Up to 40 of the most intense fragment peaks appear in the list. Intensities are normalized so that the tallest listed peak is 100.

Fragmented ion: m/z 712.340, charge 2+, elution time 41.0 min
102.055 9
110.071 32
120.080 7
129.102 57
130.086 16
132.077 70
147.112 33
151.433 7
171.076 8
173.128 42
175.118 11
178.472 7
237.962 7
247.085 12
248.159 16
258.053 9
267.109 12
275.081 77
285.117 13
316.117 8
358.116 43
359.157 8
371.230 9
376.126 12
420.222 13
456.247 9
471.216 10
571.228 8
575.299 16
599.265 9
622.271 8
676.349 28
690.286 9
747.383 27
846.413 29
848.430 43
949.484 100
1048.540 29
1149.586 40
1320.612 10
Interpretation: NC[+57.0215]TVTTATGEEIK
Probability correct: 0.99
Molecular formula: C57H98N16O24S
Theoretical neutral mass: 1422.6661 Da
Intensity explained: 62%
Bonds covered: 8 of 12
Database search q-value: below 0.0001
Neutral mass: 1422.665 Da
Order taken from the database: N1-C2, G9-I12
Annotation: {"y9": 949.484, "b2": 275.081, "y1-H2O": 129.102, "y8": 848.430, "b3-H2O": 358.116, "y11": 1149.586, "y1": 147.112, "y10": 1048.540, "y6": 676.349, "y7": 747.383, "y5": 575.299, "y1-NH3": 130.086, "a2": 247.085, "b3": 376.126, "y3-H2O": 371.230, "immonium E": 102.055, "b2-NH3": 258.053, "internal ATGE": 359.157}

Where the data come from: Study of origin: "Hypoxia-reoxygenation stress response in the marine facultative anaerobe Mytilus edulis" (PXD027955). The material is from Mytilus edulis. Sample details: material: digestive gland mitochondria; extract: phosphoprotein enrichment; treatment: normoxic control. The proteins had been digested by trypsin. Spectra from Q Exactive.